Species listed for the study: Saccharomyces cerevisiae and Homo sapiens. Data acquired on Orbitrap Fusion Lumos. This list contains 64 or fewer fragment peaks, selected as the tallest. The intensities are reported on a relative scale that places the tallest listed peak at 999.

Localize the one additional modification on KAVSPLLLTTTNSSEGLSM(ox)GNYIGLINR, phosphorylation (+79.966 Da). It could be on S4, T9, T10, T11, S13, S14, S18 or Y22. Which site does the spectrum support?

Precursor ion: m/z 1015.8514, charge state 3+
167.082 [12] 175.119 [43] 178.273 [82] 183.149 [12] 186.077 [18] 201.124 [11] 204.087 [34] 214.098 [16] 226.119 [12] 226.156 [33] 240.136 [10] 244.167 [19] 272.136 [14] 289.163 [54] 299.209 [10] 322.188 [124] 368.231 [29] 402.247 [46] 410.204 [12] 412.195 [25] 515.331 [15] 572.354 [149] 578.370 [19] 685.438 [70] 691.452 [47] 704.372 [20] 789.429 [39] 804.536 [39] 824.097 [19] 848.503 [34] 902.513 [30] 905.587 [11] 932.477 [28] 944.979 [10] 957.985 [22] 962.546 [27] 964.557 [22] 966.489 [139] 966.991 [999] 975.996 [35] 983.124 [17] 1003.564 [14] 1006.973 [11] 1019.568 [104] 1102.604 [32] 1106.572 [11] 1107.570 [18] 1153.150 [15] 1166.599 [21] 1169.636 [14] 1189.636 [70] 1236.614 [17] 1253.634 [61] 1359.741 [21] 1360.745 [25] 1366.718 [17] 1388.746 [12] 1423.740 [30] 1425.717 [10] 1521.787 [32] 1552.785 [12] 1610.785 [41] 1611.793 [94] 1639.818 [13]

Judged by b7+ at 789.429 and b8+ at 902.513, the fit is to S4 and not to T9. b7+ at 789.429, b8+ at 902.513 and b9+ at 1003.564: consistent with S4, not with T10. The site that agrees with b7+ at 789.429, b8+ at 902.513 and b9+ at 1003.564 is S4 and not T11. The modification is placed on S4, which gives KAVS(ph)PLLLTTTNSSEGLSM(ox)GNYIGLINR.

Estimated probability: 0.99
What each peak is: 572.354 = y5+, 1019.568 = y9+, 1189.636 = y11-CH4SO+, 685.438 = y6+, 1253.634 = y11+, 289.163 = y2+, 691.452 = b7-H3PO4+, 402.247 = y3+, 175.119 = y1+, 789.429 = b7+, 804.536 = b8-H3PO4+, 848.503 = y7+, 1102.604 = y10-CH4SO+, 1423.740 = y13+, 902.513 = b8+, 368.231 = b4-H3PO4+, 962.546 = y8+, 1360.745 = y13-CH4SO+ isotope, 1359.741 = y13-CH4SO+, 1166.599 = y10+, 578.370 = b6-H3PO4+, 1236.614 = y11-NH3+, 1366.718 = y12+, 515.331 = y4+, 1003.564 = b9+, 272.136 = y2-NH3+, 1639.818 = y15+, 1552.785 = y14+, 905.587 = b9-H3PO4+, 299.209 = b3+